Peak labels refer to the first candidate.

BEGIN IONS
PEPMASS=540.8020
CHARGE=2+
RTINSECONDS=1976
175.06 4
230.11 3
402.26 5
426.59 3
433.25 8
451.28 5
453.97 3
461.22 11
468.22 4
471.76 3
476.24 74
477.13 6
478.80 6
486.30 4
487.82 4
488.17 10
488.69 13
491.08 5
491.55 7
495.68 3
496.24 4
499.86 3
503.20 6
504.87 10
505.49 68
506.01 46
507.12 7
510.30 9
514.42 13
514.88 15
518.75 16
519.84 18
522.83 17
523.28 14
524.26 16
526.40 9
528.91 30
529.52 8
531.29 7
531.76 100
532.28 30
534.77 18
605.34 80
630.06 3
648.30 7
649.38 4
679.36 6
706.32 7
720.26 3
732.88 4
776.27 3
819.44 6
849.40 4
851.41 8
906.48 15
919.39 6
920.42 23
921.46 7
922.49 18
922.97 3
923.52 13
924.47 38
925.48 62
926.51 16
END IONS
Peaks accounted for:
175.06,y_1
476.24,y_4
648.30,y_6
433.25,b_1
605.34,b_3
706.32,b_4
819.44,b_5
906.48,b_6
531.76,precursor-H2O++
477.13,y_4 M+1
Top candidate: (+304.21)-QGDTLSR
P(correct): 85%
Modifications: a TMTpro tag on the N-terminus
Monoisotopic mass: 1079.5896 Da
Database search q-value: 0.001
Organism: Streptomyces formicae
Order taken from the database: G2-D3

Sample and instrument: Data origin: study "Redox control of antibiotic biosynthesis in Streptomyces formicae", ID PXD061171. The sample derives from Streptomyces formicae. Recorded for this sample: material: whole-cell biomass; medium: SFM agar; time: 5 days growth. Protein digestion was performed with trypsin. MS instrument: Orbitrap Eclipse | fragmentation: CID. Fragment tolerance: 0.5 m/z.